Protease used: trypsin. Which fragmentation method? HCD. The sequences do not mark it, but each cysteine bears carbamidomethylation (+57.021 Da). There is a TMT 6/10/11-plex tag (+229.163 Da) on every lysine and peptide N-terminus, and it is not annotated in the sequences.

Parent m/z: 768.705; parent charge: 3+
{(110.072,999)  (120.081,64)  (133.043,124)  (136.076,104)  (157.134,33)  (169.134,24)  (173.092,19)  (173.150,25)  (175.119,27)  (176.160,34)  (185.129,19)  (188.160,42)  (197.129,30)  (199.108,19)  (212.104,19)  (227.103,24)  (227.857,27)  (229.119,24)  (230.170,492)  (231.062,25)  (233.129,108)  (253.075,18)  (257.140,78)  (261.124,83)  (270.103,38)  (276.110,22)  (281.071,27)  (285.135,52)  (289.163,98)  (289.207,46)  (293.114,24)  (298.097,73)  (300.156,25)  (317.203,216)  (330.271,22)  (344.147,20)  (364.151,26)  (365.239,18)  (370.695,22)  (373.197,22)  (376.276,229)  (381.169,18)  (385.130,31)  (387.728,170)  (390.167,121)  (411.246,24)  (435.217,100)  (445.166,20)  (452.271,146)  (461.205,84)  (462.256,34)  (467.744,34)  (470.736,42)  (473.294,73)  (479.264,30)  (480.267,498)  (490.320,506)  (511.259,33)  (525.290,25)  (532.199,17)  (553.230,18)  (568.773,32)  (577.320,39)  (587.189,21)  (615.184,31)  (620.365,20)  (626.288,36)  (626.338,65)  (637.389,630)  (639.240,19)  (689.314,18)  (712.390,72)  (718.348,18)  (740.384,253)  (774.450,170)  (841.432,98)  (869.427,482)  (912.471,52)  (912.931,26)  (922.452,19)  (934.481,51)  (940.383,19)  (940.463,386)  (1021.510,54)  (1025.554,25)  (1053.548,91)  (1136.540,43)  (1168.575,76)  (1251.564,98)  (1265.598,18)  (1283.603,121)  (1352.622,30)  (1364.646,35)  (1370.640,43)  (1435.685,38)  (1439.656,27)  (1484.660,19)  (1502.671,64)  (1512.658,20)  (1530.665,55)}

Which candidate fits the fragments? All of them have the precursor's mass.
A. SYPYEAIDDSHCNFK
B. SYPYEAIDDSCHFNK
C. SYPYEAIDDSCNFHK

Best fit: B
Matching b and y ions: 24 for A, 28 for B and 26 for C.

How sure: high
Peaks accounted for: Imm-H = 110.072 | Imm-F = 120.081 | Imm-C(cam) = 133.043 | Imm-Y = 136.076 | int(AI-CO) = 157.134 | int(AI) = 185.129 | int(ID) = 229.119 | whole tag = 230.170 | int(DD) = 231.062 | int(YP-CO) = 233.129 | int(HF-CO) = 257.140 | int(YP) = 261.124 | int(CH-CO) = 270.103 | int(HF) = 285.135 | a1+ = 289.207 | int(YE) = 293.114 | int(CH) = 298.097 | int(AID) = 300.156 | b1+ = 317.203 | int(IDD) = 344.147 | int(YEA) = 364.151 | y1+ = 376.276 | int(SCH) = 385.130 | y4++ = 387.728 | int(PYE) = 390.167 | int(CHF) = 445.166 | a2+ = 452.271 | int(PYEA) = 461.205 | b2-H2O+ = 462.256 | y5++ = 467.744 | y2-NH3+ = 473.294 | b2+ = 480.267 | y2+ = 490.320 | y6++ = 511.259 | int(SCHF) = 532.199 | int(YPYE) = 553.230 | y7++ = 568.773 | b3+ = 577.320 | y3-NH3+ = 620.365 | y8++ = 626.288 | y3+ = 637.389 | int(PYEAID) = 689.314 | a4+ = 712.390 | y10++ = 718.348 | b4+ = 740.384 | y4+ = 774.450 | a5+ = 841.432 | b5+ = 869.427 | a6+ = 912.471 | y13++ = 912.931 | b6-H2O+ = 922.452 | y5+ = 934.481 | b6+ = 940.463 | y6+ = 1021.510 | a7+ = 1025.554 | b7+ = 1053.548 | y7+ = 1136.540 | b8+ = 1168.575 | y8+ = 1251.564 | b9-H2O+ = 1265.598 | b9+ = 1283.603 | b10-H2O+ = 1352.622 | y9+ = 1364.646 | b10+ = 1370.640 | y10+ = 1435.685 | a11+ = 1502.671 | b11-H2O+ = 1512.658 | b11+ = 1530.665